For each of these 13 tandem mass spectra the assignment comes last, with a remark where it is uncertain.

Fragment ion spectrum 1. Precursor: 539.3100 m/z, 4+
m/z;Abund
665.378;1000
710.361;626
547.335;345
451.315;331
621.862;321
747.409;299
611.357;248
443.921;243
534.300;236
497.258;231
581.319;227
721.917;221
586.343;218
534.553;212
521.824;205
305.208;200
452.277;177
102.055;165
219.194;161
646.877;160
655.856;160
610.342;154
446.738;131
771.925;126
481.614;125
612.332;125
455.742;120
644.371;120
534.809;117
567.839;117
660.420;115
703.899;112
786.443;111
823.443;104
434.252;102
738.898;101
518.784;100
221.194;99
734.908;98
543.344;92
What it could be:
1. (+304.21)-FEEISAEK(+304.21)LGHAGR as its M+2 isotope (almost certain, 99%)
Marked peaks: 665.378 -> y10(2+), 710.361 -> b3, 621.862 -> y9(2+), 443.921 -> y10(3+), 534.300 -> prec-H2O(4+), 497.258 -> y5, 581.319 -> b2, 721.917 -> y11(2+), 586.343 -> y8(2+), 534.553 -> prec-NH3(4+), 521.824 -> y7(2+), 452.277 -> b1, 102.055 -> imm(E), 610.342 -> y6, 771.925 -> b8(2+), 481.614 -> y11(3+), 534.809 -> prec-NH3(4+) 13C, 786.443 -> y12(2+), 823.443 -> b4

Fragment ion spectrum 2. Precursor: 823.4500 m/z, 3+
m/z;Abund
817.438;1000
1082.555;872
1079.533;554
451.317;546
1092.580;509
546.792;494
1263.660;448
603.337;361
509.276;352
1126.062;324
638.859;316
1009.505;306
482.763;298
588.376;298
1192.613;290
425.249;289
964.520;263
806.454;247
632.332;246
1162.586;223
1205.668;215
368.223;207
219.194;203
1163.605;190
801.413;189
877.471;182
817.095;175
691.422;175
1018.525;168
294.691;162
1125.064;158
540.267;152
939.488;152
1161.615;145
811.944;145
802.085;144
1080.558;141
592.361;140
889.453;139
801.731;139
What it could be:
1. (+304.21)-SSIVDASAGIALNDN(+0.98)FHK(+304.21) (more likely than not, 70%)
2. (+304.21)-SSIVDASAGIALN(+0.98)DNFHK(+304.21) (less likely, 30%)
The doubt is over which residue is modified.
Marked peaks for the first candidate: 817.438 -> prec-H2O(3+), 1079.533 -> y6, 451.317 -> y1, 1092.580 -> b9, 1263.660 -> y8, 1009.505 -> b17(2+), 588.376 -> y2, 1192.613 -> y7, 964.520 -> b7, 806.454 -> b5, 632.332 -> y8(2+), 1205.668 -> b10, 368.223 -> y3(2+), 691.422 -> b4, 294.691 -> y2(2+), 540.267 -> y6(2+), 592.361 -> b3, 889.453 -> y14(2+)

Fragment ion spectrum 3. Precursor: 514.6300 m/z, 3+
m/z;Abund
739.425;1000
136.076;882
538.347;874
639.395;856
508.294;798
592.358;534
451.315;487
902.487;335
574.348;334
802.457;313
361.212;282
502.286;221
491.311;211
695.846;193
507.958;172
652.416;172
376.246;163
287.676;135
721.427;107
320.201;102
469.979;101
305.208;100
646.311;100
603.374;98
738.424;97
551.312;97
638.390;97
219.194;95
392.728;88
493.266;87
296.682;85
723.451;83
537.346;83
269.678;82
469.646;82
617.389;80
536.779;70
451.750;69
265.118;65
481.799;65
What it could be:
1. (+304.21)-SVTFYTSK(+304.21) as its M+1 isotope (almost certain, 99%)
Marked peaks: 739.425 -> b4, 136.076 -> imm(Y), 538.347 -> y2, 639.395 -> y3, 508.294 -> prec-H2O(3+), 592.358 -> b3, 451.315 -> y1, 902.487 -> b5, 574.348 -> b3-H2O, 802.457 -> y4, 491.311 -> b2, 320.201 -> y3(2+), 392.728 -> y4-H2O(2+), 269.678 -> y2(2+), 265.118 -> internal YT

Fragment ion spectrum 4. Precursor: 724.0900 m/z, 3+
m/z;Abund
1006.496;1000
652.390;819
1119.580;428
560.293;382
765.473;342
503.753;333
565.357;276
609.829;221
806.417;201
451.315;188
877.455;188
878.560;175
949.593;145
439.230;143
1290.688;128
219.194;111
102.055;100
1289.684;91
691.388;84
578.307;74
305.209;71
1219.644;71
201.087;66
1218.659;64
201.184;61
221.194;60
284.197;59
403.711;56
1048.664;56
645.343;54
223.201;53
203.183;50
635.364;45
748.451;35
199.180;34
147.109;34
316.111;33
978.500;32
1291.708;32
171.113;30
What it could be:
1. (+304.21)-SGELDAEIVALISNK(+304.21) as its M+3 isotope (almost certain, 99%)
Marked peaks: 1006.496 -> b7, 652.390 -> y3, 1119.580 -> b8, 560.293 -> b3-H2O, 765.473 -> y4, 565.357 -> y2, 806.417 -> b5, 451.315 -> y1, 877.455 -> b6, 878.560 -> y5, 949.593 -> y6, 1290.688 -> b10 13C, 102.055 -> imm(E), 1289.684 -> b10, 691.388 -> b4, 578.307 -> b3, 305.209 -> cleaved tag, 201.087 -> internal AE, 1218.659 -> b9, 284.197 -> internal IVA, 1048.664 -> y7, 635.364 -> y3-NH3, 748.451 -> y4-NH3, 316.111 -> internal DAE, 978.500 -> a7, 171.113 -> internal VA

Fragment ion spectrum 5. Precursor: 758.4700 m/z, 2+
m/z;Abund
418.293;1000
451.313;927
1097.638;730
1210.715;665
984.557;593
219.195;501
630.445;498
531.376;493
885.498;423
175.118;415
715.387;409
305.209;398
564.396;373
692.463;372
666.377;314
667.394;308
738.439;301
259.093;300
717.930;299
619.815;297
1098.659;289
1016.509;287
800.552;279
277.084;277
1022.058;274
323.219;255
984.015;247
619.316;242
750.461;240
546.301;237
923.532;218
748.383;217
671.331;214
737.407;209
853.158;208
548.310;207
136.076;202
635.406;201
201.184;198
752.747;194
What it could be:
1. (+304.21)-LIVAVGGNALQR as its M+1 isotope (more likely than not, 80%)
Marked peaks: 418.293 -> b1, 1097.638 -> y11, 984.557 -> y10, 630.445 -> b3, 531.376 -> b2, 885.498 -> y9, 175.118 -> y1, 715.387 -> y7, 305.209 -> cleaved tag, 800.552 -> b5

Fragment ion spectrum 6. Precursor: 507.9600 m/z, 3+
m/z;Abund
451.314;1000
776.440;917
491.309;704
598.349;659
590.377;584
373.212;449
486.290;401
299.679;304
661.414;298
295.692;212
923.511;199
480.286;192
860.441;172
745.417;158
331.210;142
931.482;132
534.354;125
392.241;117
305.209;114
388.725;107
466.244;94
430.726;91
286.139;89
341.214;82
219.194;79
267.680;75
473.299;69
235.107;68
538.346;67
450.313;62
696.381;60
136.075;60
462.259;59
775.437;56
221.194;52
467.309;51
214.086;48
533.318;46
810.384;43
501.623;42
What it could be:
1. (+304.21)-SVVADFM(+15.99)K(+304.21) as its M+1 isotope (almost certain, 99%)
Marked peaks: 451.314 -> y1, 776.440 -> b5, 491.309 -> b2, 598.349 -> y2, 590.377 -> b3, 373.212 -> y3(2+), 486.290 -> prec-CH4SO(3+), 299.679 -> y2(2+), 661.414 -> b4, 923.511 -> b6, 860.441 -> y4, 745.417 -> y3, 931.482 -> y5, 534.354 -> y2-CH4SO, 392.241 -> b1, 305.209 -> cleaved tag, 466.244 -> y5(2+), 430.726 -> y4(2+), 286.139 -> internal VAD, 341.214 -> y3-CH4SO(2+), 267.680 -> y2-CH4SO(2+), 473.299 -> b2-H2O, 501.623 -> prec-H2O(3+)

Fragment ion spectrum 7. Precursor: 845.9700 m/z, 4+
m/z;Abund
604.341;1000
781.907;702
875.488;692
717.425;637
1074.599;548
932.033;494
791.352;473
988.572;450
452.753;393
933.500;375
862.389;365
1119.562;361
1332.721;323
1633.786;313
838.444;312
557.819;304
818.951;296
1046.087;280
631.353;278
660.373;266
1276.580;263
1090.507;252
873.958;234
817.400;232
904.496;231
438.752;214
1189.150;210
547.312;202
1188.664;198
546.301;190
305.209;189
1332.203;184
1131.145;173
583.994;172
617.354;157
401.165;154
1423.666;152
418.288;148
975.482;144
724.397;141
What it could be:
1. (+304.21)-IAELEDDGGK(+304.21)ILIDGIDASEIGTSALR as its M+1 isotope (highly likely, 90%)
Marked peaks: 604.341 -> y6, 875.488 -> b11(2+), 717.425 -> y7, 1074.599 -> b15(2+), 932.033 -> b12(2+), 988.572 -> b13(2+), 933.500 -> y9, 1119.562 -> y11, 818.951 -> b10(2+), 1046.087 -> b14(2+), 547.312 -> y5, 1188.664 -> b17(2+), 305.209 -> cleaved tag, 1332.203 -> b20(2+), 1131.145 -> b16(2+), 401.165 -> internal DGID

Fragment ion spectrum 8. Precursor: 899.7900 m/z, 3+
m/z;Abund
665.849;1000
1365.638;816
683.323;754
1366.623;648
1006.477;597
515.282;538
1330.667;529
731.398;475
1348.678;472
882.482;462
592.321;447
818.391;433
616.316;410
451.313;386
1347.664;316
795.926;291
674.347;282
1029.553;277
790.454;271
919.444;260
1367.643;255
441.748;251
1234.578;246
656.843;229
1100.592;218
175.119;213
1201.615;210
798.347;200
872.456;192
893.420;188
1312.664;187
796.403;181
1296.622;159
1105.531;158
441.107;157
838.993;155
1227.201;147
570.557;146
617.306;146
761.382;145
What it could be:
1. (+304.21)-SGDLLWDASVIEVSTGSGDDLVR as its M+2 isotope (highly likely, 90%)
Marked peaks: 1006.477 -> y10, 1330.667 -> y13-NH3, 1348.678 -> b10, 818.391 -> y8, 1347.664 -> y13, 674.347 -> y6, 790.454 -> b5, 919.444 -> y9, 1234.578 -> y12, 175.119 -> y1, 1105.531 -> y11, 761.382 -> y7

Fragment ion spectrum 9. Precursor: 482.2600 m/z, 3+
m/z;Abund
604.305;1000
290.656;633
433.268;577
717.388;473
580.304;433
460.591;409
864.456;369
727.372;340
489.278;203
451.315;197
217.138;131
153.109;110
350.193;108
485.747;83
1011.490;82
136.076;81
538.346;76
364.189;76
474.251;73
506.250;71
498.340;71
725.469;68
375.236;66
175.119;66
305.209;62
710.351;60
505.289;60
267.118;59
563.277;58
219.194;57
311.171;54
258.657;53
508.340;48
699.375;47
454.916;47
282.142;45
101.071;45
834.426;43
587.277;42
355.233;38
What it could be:
1. (+304.21)-QM(+15.99)FLDNSLR as its M+1 isotope (almost certain, 99%)
Marked peaks: 604.305 -> y5, 433.268 -> b1, 717.388 -> y6, 580.304 -> b2, 460.591 -> prec-CH4SO(3+), 864.456 -> y7, 727.372 -> b3, 489.278 -> y4, 350.193 -> y6-H2O(2+), 1011.490 -> y8, 474.251 -> y8-CH4SO(2+), 506.250 -> y8(2+), 375.236 -> y3, 175.119 -> y1, 710.351 -> b3-NH3, 563.277 -> b2-NH3, 699.375 -> a3, 101.071 -> imm(Q), 587.277 -> y5-NH3

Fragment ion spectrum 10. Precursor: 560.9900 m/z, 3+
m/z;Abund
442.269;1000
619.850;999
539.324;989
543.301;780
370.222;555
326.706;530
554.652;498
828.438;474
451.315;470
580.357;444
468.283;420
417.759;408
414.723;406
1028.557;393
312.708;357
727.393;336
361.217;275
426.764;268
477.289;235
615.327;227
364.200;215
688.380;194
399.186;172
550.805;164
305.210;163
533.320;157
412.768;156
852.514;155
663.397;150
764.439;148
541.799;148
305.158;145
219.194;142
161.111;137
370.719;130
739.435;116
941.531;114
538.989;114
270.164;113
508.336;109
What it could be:
1. (+304.21)-HPLSITM(+15.99)EK(+304.21) as its M+1 isotope (almost certain, 99%)
Marked peaks: 442.269 -> b1, 619.850 -> y8(2+), 539.324 -> b2, 370.222 -> b4(2+), 326.706 -> b3(2+), 554.652 -> prec-H2O(3+), 828.438 -> y4, 451.315 -> y1, 580.357 -> y2, 468.283 -> b6-H2O(2+), 417.759 -> b5-H2O(2+), 414.723 -> y4(2+), 1028.557 -> y6, 727.393 -> y3, 361.217 -> b4-H2O(2+), 426.764 -> b5(2+), 477.289 -> b6(2+), 615.327 -> b8(2+), 364.200 -> y3(2+), 550.805 -> b7(2+), 305.210 -> cleaved tag, 852.514 -> b5, 663.397 -> y3-CH4SO, 764.439 -> y4-CH4SO, 541.799 -> b7-H2O(2+), 739.435 -> b4, 941.531 -> y5, 270.164 -> b2(2+)

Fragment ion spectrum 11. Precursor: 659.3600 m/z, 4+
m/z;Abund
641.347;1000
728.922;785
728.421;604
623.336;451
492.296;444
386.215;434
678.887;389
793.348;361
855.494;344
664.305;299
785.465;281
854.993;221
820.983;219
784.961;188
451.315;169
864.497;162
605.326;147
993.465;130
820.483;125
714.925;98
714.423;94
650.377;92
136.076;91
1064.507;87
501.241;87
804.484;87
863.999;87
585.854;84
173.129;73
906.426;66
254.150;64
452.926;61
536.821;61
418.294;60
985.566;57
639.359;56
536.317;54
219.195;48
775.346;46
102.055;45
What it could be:
1. (+304.21)-NK(+304.21)YGVEGVIASIEYDPNR as its M+2 isotope (almost certain, 99%)
Marked peaks: 728.922 -> b8(2+) 13C, 728.421 -> b8(2+), 386.215 -> y3, 678.887 -> b7(2+), 793.348 -> y6, 855.494 -> b11-NH3(2+), 664.305 -> y5, 785.465 -> b9(2+) 13C, 854.993 -> b11-H2O(2+), 820.983 -> b10(2+) 13C, 784.961 -> b9(2+), 864.497 -> b11(2+) 13C, 993.465 -> y8, 820.483 -> b10(2+), 650.377 -> b6(2+), 136.076 -> imm(Y), 1064.507 -> y9, 501.241 -> y4, 863.999 -> b11(2+), 585.854 -> b5(2+), 906.426 -> y7, 536.821 -> b4(2+) 13C, 536.317 -> b4(2+), 775.346 -> y6-H2O, 102.055 -> imm(E)

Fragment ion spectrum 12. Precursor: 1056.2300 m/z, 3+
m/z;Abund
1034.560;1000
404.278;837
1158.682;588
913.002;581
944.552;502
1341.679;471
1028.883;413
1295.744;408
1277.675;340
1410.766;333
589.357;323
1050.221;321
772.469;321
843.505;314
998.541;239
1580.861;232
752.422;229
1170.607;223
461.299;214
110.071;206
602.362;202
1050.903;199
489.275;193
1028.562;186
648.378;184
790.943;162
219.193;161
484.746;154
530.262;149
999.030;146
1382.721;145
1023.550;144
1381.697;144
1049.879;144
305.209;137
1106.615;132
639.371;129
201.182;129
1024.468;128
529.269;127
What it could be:
1. (+304.21)-VGQYSM(+15.99)AIGNPFGLDHTLTAGIISGIGR as its M+1 isotope (almost certain, 99%)
Marked peaks: 1034.560 -> prec-CH4SO(3+), 404.278 -> b1, 1158.682 -> y12, 913.002 -> y18(2+), 944.552 -> y10, 1341.679 -> b10, 1295.744 -> y13, 1277.675 -> b10-CH4SO, 1410.766 -> y14, 589.357 -> b3, 1050.221 -> prec-NH3(3+), 772.469 -> y8, 843.505 -> y9, 998.541 -> y20(2+), 1580.861 -> y16, 752.422 -> b4, 1170.607 -> b8, 461.299 -> b2, 110.071 -> imm(H), 602.362 -> y6, 489.275 -> y5, 648.378 -> y13(2+), 790.943 -> y16(2+), 530.262 -> internal PFGLD, 1382.721 -> b24(2+), 1381.697 -> y27(2+), 1049.879 -> prec-H2O(3+), 1106.615 -> b8-CH4SO, 639.371 -> y13-H2O(2+)

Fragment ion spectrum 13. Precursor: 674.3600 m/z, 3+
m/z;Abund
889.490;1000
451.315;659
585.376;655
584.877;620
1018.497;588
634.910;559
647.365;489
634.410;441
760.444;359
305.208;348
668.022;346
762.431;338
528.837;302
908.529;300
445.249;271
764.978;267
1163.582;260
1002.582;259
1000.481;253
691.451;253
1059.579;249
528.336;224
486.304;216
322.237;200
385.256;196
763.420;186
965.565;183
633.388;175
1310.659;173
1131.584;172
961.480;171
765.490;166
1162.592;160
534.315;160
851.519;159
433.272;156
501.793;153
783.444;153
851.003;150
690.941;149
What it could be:
1. (+304.21)-NIDIELGC(+57.02)DSLTPIR as its M+1 isotope (almost certain, 99%)
Marked peaks: 889.490 -> b5, 1018.497 -> y9, 647.365 -> b3, 760.444 -> b4, 668.022 -> prec-H2O(3+), 1002.582 -> b6, 1000.481 -> y9-H2O, 486.304 -> y4, 385.256 -> y3, 1131.584 -> y10, 961.480 -> y8, 783.444 -> y7-H2O

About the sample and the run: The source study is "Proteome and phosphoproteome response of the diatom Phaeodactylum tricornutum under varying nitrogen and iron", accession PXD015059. Sample from Phaeodactylum tricornutum. Digest: trypsin. MS instrument: LTQ Orbitrap Velos.